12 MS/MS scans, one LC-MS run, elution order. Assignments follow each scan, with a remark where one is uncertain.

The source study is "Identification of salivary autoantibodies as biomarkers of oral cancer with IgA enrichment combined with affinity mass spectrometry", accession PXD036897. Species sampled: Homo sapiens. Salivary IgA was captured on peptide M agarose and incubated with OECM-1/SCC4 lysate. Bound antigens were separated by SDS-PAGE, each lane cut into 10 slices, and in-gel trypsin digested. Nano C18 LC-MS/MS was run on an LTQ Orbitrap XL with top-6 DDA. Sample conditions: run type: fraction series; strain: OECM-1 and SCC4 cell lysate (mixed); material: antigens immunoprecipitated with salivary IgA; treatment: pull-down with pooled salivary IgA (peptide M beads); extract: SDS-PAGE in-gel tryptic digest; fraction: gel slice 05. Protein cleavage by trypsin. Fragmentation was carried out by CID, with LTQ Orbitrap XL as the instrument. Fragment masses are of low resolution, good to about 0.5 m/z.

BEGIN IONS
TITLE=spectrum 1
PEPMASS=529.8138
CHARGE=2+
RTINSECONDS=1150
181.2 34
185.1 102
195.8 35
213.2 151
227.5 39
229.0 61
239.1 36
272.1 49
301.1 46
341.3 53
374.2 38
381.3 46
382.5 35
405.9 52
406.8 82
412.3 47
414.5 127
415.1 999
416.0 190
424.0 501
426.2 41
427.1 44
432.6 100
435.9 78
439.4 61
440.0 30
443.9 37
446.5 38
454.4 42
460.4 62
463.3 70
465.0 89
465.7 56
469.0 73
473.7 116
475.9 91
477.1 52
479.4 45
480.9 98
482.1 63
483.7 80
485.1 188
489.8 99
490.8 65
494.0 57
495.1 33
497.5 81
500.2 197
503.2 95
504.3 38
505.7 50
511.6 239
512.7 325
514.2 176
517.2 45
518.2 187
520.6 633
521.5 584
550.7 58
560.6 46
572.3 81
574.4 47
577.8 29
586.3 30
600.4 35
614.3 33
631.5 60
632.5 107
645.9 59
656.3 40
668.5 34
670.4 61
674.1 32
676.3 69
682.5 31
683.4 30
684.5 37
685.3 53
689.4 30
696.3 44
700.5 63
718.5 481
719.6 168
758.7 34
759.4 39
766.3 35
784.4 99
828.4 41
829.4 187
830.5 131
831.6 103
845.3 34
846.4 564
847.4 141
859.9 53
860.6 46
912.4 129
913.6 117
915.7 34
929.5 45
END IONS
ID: LVQSGAEVKK
Match probability: 99%
Elemental formula: C46H83N13O15; Matched intensity: 34%; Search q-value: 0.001
Ions assigned: 374.2 y3, 503.2 y4, 718.5 y7, 846.4 y8, 424.0 y8^2+, 213.2 b2, 341.3 b3, 485.1 b5, 685.3 b7, 784.4 b8, 912.4 b9, 828.4 y8-H2O, 829.4 y8-NH3, 766.3 b8-H2O, 185.1 a2, 520.6 prec-H2O^2+, 504.3 y4 13C, 719.6 y7 13C, 847.4 y8 13C

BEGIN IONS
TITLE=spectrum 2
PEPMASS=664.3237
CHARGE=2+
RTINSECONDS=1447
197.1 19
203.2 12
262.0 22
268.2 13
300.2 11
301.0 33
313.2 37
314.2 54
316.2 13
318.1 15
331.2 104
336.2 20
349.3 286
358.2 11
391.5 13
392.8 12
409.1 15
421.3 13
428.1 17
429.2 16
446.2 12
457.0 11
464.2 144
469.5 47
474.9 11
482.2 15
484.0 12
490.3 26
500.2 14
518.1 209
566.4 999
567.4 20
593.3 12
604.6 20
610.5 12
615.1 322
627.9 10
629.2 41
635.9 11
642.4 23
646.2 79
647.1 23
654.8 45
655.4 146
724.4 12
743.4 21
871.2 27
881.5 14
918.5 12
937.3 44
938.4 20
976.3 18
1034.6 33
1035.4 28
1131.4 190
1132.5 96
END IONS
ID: VPPPPPC(+71.04)C(+57.02)HPR
Match probability: 75%
Competing matches: something else (prob. 25%)
Ions assigned: 743.4 y5, 937.3 y7, 469.5 y7^2+, 1034.6 y8, 518.1 y8^2+, 1131.4 y9, 566.4 y9^2+, 615.1 y10^2+, 655.4 prec-H2O^2+, 938.4 y7 13C, 1132.5 y9 13C

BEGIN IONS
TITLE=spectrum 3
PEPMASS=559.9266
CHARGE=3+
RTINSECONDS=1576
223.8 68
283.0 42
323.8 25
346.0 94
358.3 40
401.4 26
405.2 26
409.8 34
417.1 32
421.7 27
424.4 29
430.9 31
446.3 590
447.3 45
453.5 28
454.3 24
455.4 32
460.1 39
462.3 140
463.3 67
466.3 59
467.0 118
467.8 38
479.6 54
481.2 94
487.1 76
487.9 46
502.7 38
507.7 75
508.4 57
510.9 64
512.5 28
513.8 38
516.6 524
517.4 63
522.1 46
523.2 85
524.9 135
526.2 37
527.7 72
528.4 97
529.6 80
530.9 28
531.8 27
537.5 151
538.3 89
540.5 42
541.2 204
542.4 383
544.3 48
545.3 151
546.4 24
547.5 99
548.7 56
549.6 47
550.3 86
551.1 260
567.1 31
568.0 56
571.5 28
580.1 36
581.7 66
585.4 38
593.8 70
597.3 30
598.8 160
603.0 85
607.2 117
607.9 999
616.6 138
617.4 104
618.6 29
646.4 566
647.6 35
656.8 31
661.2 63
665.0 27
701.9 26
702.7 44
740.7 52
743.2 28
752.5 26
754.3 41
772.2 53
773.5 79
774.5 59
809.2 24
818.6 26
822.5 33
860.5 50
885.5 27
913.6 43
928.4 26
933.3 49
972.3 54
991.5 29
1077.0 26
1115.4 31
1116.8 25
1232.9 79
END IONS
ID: HYTNSSQDVTVPC(+71.04)R
Match probability: 85%
Competing matches: something else (prob. 15%)
Elemental formula: C69H108N22O25S; Matched intensity: 40%; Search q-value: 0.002
Ions assigned: 446.3 y3, 545.3 y4, 646.4 y5, 860.5 y7, 430.9 y7^2+, 538.3 y9^2+, 346.0 b6^2+, 409.8 b7^2+, 933.3 b8, 467.0 b8^2+, 516.6 b9^2+, 528.4 y4-NH3, 607.9 b11-H2O^2+, 447.3 y3 13C, 546.4 y4 13C, 647.6 y5 13C

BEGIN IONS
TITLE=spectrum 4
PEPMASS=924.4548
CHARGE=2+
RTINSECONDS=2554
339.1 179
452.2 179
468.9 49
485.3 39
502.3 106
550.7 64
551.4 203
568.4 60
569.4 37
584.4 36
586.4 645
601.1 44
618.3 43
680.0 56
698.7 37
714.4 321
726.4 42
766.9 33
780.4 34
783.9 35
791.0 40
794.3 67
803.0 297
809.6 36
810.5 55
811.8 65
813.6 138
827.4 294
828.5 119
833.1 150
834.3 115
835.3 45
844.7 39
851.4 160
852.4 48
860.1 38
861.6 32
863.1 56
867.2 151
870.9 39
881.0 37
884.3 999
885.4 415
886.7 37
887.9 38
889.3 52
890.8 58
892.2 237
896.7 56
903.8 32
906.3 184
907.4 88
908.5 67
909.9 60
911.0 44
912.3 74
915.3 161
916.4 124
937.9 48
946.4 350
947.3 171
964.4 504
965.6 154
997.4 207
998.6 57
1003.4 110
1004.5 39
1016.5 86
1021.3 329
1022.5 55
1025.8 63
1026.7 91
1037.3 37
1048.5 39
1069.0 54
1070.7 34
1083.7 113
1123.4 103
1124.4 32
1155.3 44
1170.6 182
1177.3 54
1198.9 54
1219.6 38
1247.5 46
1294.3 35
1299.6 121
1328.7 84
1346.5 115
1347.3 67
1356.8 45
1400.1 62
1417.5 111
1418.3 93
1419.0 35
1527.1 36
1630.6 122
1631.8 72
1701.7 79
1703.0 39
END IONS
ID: GSVTFHC(+47.98)ALGPEVANVAK
Match probability: 90%
Elemental formula: C79H126N22O27S; Matched intensity: 46%; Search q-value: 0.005; Protein match: Polymeric immunoglobulin receptor (PIGR, P01833); Organism: Homo sapiens
Ions assigned: 502.3 y5, 827.4 y8, 884.3 y9, 997.4 y10, 1219.6 y12, 803.0 y15^2+, 964.4 b9, 1021.3 b10, 1247.5 b12, 1346.5 b13, 1417.5 b14, 1630.6 b16, 1701.7 b17, 833.1 b8-H2O, 946.4 b9-H2O, 1003.4 b10-H2O, 851.4 b17^2+ or b8, 915.3 prec-H2O^2+, 828.5 y8 13C, 885.4 y9 13C, 947.3 b9-H2O 13C, 965.6 b9 13C, 998.6 y10 13C, 1004.5 b10-H2O 13C, 1631.8 b16 13C

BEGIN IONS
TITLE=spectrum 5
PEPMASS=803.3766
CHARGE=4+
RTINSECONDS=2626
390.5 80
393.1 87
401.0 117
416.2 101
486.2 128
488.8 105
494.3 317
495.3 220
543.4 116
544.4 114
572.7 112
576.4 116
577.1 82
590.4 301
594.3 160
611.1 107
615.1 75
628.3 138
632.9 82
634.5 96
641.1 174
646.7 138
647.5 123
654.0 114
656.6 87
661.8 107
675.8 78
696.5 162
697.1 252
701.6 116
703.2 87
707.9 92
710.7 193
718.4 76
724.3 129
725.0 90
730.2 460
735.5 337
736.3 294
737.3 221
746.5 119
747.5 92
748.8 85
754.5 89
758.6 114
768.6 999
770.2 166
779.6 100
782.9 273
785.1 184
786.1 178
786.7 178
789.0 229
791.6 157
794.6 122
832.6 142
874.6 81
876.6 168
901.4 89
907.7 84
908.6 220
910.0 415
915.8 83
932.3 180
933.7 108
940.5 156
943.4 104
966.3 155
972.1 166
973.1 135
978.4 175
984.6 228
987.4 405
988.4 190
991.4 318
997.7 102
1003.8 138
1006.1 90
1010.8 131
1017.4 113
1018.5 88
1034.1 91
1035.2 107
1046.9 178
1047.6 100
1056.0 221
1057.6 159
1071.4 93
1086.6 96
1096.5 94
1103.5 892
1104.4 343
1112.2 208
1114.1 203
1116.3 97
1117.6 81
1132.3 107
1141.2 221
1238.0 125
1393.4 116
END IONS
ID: NFPPSQDASGDLYTTSSQLTLPATQC(+71.04)PDGK
Match probability: 40%
Competing matches: something else (prob. 60%)
Ions assigned: 416.2 y4, 590.4 y5, 718.4 y6, 987.4 y9, 494.3 y9^2+, 910.0 y17^2+, 991.4 y18^2+, 543.4 b5, 615.1 b12^2+, 1056.0 b20^2+, 1103.5 b21-H2O^2+, 988.4 y9 13C

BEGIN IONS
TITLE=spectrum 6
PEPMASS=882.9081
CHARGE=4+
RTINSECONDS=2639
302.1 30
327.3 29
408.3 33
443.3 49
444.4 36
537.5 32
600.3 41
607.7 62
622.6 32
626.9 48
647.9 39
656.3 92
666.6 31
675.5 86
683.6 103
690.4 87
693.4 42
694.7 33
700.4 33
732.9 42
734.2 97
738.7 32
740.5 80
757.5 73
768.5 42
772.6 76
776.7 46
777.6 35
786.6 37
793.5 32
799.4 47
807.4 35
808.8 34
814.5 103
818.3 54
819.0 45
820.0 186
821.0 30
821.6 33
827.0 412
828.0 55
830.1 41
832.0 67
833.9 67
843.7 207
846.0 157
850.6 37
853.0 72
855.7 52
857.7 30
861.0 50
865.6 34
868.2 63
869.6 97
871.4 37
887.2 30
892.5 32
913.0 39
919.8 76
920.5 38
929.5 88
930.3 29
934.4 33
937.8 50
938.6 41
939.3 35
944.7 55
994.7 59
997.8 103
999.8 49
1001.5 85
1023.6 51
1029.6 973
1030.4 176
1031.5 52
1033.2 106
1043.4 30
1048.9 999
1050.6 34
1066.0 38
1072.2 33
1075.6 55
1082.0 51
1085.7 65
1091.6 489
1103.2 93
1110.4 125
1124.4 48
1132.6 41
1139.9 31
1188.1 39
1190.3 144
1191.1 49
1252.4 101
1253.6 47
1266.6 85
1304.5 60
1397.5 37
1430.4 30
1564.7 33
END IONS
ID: SAVQGPPERDLC(+57.02)GC(+71.04)YSVSSVLPGC(+57.02)AEPWNHGK
Match probability: 70%
Competing matches: something else (prob. 30%)
Ions assigned: 1252.4 y11, 683.6 y12^2+, 820.0 y15^2+, 869.6 y16^2+, 913.0 y17^2+, 994.7 y18^2+, 1110.4 y20^2+, 1190.3 y21^2+, 1029.6 y27^3+, 1048.9 y28^3+, 1091.6 y29^3+, 443.3 b5, 1033.2 b19^2+, 675.5 b13-H2O^2+, 1253.6 y11 13C

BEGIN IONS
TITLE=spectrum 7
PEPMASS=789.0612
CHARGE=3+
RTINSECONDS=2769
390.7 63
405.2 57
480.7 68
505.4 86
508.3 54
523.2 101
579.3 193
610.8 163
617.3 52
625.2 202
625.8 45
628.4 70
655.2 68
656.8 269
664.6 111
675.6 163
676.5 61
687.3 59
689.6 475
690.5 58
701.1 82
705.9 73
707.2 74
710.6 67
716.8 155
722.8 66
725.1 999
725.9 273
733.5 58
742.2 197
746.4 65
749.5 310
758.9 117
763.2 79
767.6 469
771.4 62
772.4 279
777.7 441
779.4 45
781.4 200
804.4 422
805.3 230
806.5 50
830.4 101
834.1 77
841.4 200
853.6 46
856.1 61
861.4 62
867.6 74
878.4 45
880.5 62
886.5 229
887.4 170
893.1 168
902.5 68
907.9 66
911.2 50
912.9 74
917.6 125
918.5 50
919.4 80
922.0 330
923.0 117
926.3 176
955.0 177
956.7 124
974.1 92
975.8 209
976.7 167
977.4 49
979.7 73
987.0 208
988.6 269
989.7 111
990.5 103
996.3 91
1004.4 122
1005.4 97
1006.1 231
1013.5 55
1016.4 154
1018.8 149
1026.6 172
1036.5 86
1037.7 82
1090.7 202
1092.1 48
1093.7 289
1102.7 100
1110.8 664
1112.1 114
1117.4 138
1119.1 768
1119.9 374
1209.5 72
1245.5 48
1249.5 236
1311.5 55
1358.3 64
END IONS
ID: KGE(+14.02)TFSC(+57.02)MVGHEALPLAFTQK
Match probability: 85%
Competing matches: something else (prob. 15%)
Elemental formula: C105H165N27O31S2; Matched intensity: 34%; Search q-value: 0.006
Ions assigned: 523.2 y4, 804.4 y7, 917.6 y8, 988.6 y9, 1117.4 y10, 656.8 y12^2+, 705.9 y13^2+, 771.4 y14^2+, 1090.7 y19^2+, 1119.1 y20^2+, 625.2 b11^2+, 689.6 b12^2+, 725.1 b13^2+, 781.4 b14^2+, 922.0 b17^2+, 1036.5 b9-H2O, 772.4 b14-H2O^2+, 805.3 y7 13C, 918.5 y8 13C, 989.7 y9 13C

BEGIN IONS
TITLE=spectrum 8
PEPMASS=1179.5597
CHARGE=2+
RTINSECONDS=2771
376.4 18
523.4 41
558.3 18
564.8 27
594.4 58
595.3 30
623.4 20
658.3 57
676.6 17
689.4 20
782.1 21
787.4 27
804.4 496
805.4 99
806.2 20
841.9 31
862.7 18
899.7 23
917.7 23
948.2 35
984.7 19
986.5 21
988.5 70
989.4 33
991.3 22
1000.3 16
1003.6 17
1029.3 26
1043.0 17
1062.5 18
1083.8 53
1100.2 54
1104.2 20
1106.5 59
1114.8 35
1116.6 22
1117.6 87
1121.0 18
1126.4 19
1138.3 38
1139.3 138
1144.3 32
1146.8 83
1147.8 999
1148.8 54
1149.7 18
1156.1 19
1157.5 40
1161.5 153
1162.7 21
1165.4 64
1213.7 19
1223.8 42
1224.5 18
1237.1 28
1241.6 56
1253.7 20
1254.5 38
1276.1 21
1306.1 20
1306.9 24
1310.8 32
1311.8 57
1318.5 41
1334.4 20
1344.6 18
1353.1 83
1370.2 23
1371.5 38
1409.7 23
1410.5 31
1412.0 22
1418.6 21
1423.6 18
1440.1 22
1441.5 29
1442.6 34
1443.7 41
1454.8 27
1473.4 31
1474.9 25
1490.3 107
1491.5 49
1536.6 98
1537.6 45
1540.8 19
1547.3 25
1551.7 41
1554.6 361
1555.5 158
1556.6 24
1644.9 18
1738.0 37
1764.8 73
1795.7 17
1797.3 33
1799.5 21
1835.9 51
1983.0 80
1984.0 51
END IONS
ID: KGETFSC(+47.98)M(+15.99)VGHEALPLAFTQK
Match probability: 85%
Competing matches: something else (prob. 15%)
Elemental formula: C102H160N26O34S2; Matched intensity: 36%; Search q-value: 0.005
Ions assigned: 523.4 y4, 594.4 y5, 804.4 y7, 917.7 y8, 988.5 y9, 1117.6 y10, 1311.8 y12, 948.2 b8, 1241.6 b11, 1441.5 b13, 1554.6 b14, 1764.8 b16, 1835.9 b17, 1983.0 b18, 689.4 y6-H2O, 899.7 y8-H2O, 1423.6 b13-H2O, 1536.6 b14-H2O, 595.3 y5 13C, 805.4 y7 13C, 989.4 y9 13C, 1555.5 b14 13C, 1984.0 b18 13C

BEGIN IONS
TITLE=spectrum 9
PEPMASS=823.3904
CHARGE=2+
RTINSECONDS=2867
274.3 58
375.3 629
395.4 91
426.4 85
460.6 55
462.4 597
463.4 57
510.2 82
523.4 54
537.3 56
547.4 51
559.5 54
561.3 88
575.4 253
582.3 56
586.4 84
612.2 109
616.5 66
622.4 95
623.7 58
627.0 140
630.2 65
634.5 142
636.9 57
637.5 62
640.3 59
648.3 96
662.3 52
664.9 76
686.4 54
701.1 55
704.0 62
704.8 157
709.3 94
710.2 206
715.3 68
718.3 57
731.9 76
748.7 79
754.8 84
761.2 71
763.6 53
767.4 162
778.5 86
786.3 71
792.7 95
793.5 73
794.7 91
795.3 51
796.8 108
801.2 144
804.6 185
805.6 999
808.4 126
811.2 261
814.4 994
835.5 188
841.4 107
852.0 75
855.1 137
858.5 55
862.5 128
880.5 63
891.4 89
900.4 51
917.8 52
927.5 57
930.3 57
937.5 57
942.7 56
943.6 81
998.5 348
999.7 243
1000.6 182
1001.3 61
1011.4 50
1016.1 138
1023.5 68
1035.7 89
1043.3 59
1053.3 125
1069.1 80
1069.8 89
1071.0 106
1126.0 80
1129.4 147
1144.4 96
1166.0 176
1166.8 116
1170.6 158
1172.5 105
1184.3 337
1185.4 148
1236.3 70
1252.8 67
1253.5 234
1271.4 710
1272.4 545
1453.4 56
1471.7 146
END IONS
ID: no reliable match

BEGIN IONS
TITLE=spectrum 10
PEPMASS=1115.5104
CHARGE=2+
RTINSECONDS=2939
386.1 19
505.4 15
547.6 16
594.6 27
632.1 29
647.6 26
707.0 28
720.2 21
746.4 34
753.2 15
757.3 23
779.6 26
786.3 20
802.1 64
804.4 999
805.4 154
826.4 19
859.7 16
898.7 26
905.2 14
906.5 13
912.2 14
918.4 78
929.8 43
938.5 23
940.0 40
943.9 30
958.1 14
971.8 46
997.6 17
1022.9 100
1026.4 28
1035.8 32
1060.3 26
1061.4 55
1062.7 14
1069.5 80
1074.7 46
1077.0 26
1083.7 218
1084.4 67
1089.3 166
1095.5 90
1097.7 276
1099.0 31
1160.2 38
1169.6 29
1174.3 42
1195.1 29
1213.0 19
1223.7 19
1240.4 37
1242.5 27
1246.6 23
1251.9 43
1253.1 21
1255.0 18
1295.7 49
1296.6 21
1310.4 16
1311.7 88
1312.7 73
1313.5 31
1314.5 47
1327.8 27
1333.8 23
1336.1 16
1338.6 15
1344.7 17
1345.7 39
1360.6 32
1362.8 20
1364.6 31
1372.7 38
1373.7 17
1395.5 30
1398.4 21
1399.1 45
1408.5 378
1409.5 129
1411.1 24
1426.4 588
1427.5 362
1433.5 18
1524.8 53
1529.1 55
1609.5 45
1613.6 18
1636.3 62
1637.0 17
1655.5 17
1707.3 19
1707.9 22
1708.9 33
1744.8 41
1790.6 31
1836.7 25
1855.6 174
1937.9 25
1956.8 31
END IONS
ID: GETFSC(+47.98)M(+15.99)VGHEALPLAFTQK
Match probability: 90%
Elemental formula: C96H148N24O33S2; Matched intensity: 50%; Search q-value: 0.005
Ions assigned: 804.4 y7, 1311.7 y12, 779.6 y14^2+, 1708.9 y15, 1022.9 y18^2+, 1242.5 b11, 1426.4 b13, 802.1 b7-H2O, 1095.5 b10-H2O, 1408.5 b13-H2O, 1836.7 b17-H2O, 1937.9 b18-H2O, 805.4 y7 13C, 1312.7 y12 13C, 1409.5 b13-H2O 13C, 1427.5 b13 13C

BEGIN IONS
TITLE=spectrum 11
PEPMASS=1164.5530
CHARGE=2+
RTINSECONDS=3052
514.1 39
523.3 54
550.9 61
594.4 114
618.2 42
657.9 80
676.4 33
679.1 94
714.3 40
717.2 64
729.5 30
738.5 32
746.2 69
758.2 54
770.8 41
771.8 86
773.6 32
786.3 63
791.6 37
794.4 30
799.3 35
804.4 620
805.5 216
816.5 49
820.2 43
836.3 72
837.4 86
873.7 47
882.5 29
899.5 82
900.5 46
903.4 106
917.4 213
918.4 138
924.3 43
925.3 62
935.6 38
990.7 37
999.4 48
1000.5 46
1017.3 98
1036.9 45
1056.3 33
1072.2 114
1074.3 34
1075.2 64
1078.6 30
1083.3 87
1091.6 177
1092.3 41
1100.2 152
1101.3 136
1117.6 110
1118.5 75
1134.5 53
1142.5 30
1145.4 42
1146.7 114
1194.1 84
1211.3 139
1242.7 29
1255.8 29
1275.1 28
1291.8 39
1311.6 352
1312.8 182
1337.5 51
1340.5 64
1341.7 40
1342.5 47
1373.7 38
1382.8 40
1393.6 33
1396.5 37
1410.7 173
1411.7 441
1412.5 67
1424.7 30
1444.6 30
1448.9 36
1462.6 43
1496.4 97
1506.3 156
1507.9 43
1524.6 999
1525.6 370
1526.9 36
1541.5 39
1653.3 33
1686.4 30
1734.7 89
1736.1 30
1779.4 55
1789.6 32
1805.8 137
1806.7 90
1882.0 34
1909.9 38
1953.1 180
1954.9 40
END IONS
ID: KGDTFSC(+47.98)MVGHEALPLAFTQK
Match probability: 90%
Elemental formula: C101H158N26O33S2; Matched intensity: 59%; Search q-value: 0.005; Protein match: Immunoglobulin heavy constant alpha 1 (IGHA1, P01876); Organism: Homo sapiens
Ions assigned: 523.3 y4, 594.4 y5, 804.4 y7, 917.4 y8, 1117.6 y10, 1311.6 y12, 1410.7 y13, 771.8 y14^2+, 1072.2 y19^2+, 1017.3 b9, 1074.3 b10, 1211.3 b11, 1340.5 b12, 1411.7 b13, 1524.6 b14, 1734.7 b16, 1805.8 b17, 903.4 b17^2+, 1953.1 b18, 899.5 y8-H2O, 1909.9 y17-NH3, 618.2 b6-H2O, 999.4 b9-H2O, 1056.3 b10-H2O, 1091.6 b20^2+ or y20-H2O^2+, 805.5 y7 13C, 1118.5 y10 13C, 1341.7 b12 13C, 1412.5 b13 13C, 1525.6 b14 13C, 1806.7 b17 13C

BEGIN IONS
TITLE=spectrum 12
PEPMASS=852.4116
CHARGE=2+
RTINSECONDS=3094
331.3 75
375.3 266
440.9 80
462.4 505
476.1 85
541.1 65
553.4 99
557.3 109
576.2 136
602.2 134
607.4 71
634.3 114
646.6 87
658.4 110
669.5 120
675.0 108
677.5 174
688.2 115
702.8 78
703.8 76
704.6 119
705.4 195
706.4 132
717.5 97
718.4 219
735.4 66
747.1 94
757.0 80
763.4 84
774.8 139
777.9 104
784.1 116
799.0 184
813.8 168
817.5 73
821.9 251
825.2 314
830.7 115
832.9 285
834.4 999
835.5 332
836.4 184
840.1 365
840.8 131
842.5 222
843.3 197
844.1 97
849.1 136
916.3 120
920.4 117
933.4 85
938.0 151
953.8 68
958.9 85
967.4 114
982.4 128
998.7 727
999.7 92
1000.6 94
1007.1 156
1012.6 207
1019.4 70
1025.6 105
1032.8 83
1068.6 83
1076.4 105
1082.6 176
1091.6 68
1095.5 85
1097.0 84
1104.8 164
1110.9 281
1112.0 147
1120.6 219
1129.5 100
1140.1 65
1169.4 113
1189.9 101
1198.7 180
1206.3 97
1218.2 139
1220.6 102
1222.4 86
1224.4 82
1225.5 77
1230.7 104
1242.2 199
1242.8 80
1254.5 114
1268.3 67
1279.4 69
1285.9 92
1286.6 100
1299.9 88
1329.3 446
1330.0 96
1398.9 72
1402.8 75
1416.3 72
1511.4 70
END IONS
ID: not identified